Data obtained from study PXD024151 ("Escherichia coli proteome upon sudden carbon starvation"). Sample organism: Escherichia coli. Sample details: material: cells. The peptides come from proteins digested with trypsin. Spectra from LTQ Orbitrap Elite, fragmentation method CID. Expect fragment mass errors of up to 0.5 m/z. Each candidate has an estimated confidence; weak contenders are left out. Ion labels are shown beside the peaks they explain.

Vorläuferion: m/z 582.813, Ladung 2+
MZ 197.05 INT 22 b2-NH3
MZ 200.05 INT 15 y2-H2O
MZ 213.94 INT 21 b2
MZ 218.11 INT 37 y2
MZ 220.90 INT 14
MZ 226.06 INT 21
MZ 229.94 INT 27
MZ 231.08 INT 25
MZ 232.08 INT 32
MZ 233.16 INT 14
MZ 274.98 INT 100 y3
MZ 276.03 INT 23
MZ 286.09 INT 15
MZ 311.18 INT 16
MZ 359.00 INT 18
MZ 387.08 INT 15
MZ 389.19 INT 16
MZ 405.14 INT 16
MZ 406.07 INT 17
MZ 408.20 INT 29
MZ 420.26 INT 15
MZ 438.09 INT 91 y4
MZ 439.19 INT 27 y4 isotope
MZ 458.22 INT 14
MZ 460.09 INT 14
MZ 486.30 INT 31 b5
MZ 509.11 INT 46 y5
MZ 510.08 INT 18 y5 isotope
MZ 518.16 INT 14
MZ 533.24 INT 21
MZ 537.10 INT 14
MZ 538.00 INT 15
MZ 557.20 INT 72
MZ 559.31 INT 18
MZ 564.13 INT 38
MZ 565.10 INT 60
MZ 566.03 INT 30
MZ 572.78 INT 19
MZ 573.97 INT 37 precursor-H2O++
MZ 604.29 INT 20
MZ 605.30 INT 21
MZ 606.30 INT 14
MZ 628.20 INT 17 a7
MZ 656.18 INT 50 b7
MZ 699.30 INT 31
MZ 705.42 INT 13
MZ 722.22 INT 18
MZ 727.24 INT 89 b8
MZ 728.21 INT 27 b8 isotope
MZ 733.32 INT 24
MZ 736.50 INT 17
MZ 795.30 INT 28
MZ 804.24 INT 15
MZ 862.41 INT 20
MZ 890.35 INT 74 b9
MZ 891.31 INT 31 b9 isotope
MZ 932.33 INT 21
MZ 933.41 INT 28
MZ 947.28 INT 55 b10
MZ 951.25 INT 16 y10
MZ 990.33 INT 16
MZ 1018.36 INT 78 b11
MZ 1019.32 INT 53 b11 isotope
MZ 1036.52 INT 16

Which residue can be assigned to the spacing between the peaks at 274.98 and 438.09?
The distance between the peaks is 163.11, which fits the residue mass of tyrosine (Y), 163.06.

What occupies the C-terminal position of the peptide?
Lysine, written K.

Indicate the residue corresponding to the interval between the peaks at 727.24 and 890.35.
Taking the difference yields 163.11, in agreement with tyrosine (Y), residue mass 163.06.

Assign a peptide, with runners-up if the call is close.
GRSQGVAAYGAK (prob. 0.98)

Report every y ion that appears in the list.
y2, y3, y4, y5 and y10.

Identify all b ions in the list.
b2, b5, b7, b8, b9, b10 and b11.

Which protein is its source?
NADH-quinone oxidoreductase subunit C/D (nuoC, Q8XCW9), residues 406 to 417.